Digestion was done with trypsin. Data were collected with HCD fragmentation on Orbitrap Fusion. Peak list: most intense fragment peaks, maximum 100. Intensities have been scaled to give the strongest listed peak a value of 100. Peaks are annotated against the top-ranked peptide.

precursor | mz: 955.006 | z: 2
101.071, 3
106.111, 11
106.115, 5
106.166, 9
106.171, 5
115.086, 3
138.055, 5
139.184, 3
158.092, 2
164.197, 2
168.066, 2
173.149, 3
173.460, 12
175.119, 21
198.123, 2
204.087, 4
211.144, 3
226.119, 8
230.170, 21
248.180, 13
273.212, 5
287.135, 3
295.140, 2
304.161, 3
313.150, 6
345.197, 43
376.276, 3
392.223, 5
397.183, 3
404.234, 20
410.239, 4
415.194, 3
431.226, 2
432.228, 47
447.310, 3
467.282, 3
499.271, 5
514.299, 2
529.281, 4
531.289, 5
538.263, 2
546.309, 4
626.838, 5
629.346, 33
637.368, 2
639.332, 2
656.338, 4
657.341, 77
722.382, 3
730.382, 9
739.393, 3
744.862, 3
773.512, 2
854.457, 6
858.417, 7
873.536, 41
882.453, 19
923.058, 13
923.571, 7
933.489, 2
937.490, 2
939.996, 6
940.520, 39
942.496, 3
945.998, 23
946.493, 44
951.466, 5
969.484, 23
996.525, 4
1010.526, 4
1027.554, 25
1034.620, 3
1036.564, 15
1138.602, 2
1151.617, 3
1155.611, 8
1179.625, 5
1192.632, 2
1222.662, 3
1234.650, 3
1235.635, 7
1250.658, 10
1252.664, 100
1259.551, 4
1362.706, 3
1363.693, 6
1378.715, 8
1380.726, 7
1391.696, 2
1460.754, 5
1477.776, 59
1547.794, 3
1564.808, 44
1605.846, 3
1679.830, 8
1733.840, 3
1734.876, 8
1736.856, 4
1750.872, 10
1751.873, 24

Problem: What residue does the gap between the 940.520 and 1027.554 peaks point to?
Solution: The observed gap, 87.034, agrees with the residue mass of serine (S), 87.032.

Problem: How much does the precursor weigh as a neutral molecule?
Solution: With 1.00728 as the proton mass, (m/z − 1.00728) × 2 = 1907.997 Da.

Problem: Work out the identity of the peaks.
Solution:
175.119  y1 +R
304.161  y2 +E
531.289  y4 +VQ
730.382  y6 +AQ
940.520  y8 +PL
1027.554  y9 +S
1155.611  y10 +Q
1252.664  y11 +P
626.838  y11(2+)
1380.726  y12 +Q
739.393  y13(2+) +P
1564.808  y14 +S
345.197  b1 +[TMT6plex]-D
432.228  b2 +S
529.281  b3 +P
657.341  b4 +Q
882.453  b6 +PQ
969.484  b7 +S
1179.625  b9 +PL
1250.658  b10 +A
1378.715  b11 +Q
1477.776  b12 +V
1605.846  b13 +Q
1734.876  b14 +E
158.092  y1-17
287.135  y2-17
415.194  y3-17
1010.526  y9-17
1234.650  y11-18
1235.635  y11-17
1362.706  y12-18
1363.693  y12-17
1547.794  y14-17
639.332  b4-18
951.466  b7-18
1460.754  b12-17
404.234  a2
629.346  a4
854.457  a6
1222.662  a10
945.998  p-18(2+)
946.493  p-17(2+)
198.123  int(PQ-28)
211.144  int(PL)
226.119  int(PQ)
295.140  int(SPQ-18)
313.150  int(SPQ)
410.239  int(PLAQ)
538.263  int(PQPQS)
637.368  int(PLAQVQ)
101.071  immonium Q
230.170  cleaved tag

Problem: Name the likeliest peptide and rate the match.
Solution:
#1 [TMT6plex]-DSPQPQSPLAQVQER: 0.99

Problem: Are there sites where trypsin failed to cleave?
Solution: None were missed.

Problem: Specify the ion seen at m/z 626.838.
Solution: The ion at m/z 626.838 is y11(2+), corresponding to the last 11 residues (PQSPLAQVQER), charge 2+.